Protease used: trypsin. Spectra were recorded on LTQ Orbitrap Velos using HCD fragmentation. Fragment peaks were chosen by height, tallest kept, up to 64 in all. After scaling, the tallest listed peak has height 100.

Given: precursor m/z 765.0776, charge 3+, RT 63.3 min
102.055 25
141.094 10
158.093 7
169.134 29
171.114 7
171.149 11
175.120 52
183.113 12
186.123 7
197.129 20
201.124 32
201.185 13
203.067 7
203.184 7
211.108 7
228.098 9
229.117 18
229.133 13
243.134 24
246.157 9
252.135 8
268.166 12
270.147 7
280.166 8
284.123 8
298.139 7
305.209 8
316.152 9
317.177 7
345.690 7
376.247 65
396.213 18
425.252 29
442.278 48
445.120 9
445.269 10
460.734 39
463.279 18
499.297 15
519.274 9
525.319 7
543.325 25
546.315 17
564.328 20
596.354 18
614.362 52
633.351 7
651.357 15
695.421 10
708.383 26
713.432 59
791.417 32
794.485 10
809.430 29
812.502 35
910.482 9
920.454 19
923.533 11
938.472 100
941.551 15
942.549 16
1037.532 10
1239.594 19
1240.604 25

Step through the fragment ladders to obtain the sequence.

The 3+ precursor at m/z 765.0776 corresponds to a neutral mass of 2292.211 Da.

y series, C-terminal residue first, counted from water plus a proton (19.018):
y1 175.120: +156.102 = R
y2 246.157: +71.037 = A
y4 442.278: +196.121 = a gap, perhaps P + V
y5 543.325: +101.047 = T
y6 614.362: +71.037 = A
y7 713.432: +99.070 = V
y8 812.502: +99.070 = V
y9 941.551: +129.049 = E
From the last y ion to the intact peptide (MH+): 1351.67 = an unassigned stretch

b fragments, read from the N-terminus, starting with one proton (1.007):
b1 376.247: +375.240 = A with the terminal +304.21
b2 463.279: +87.032 = S
b3 564.328: +101.049 = T
b4 651.357: +87.029 = S
b5 708.383: +57.026 = G
b6 809.430: +101.047 = T
b7 938.472: +129.042 = E
b8 1037.532: +99.060 = V
b10 1239.594: +202.062 = a gap, perhaps A + M, or D + S

From b 1239.594, y 941.551 and the neutral mass: 113.08 = L/I

Result: (+304.21)-ASTSGTEV[202.062 Da]LEVVAT[196.121 Da]AR, incomplete where a mass is shown. Read L as L or I.

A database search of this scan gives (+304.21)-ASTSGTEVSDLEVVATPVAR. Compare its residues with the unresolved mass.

The gap of 202.062 is SD, calculated 202.059.
The gap of 196.121 is PV, calculated 196.121.
The whole peptide comes to 2292.212 Da, against 2292.211 measured.

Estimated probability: 99%
Matched peaks: 102.06 imm E, 158.09 y1-NH3, 169.13 internal-PV-CO, 171.11 internal-VA, 175.12 y1, 197.13 internal-PV, 201.12 internal-EV-CO, 203.07 internal-SD, 211.11 internal-EV-H2O, 229.12 internal-EV, 229.13 y2-NH3, 243.13 internal-LE, 246.16 y2, 252.14 internal-ATP-H2O, 268.17 internal-PVA, 270.15 internal-ATP, 298.14 internal-EVS-H2O, 305.21 cleaved tag, 316.15 internal-EVS, 376.25 b1, 425.25 y4-NH3, 442.28 y4, 445.27 b2-H2O, 463.28 b2, 525.32 y5-H2O, 543.33 y5, 546.32 b3-H2O, 564.33 b3, 596.35 y6-H2O, 614.36 y6, 633.35 b4-H2O, 651.36 b4, 695.42 y7-H2O, 708.38 b5, 713.43 y7, 791.42 b6-H2O, 794.49 y8-H2O, 809.43 b6, 812.50 y8, 910.48 a7, 920.45 b7-H2O, 923.53 y9-H2O, 938.47 b7, 941.55 y9, 942.55 y9 13C, 1037.53 b8, 1239.59 b10, 1240.60 b10 13C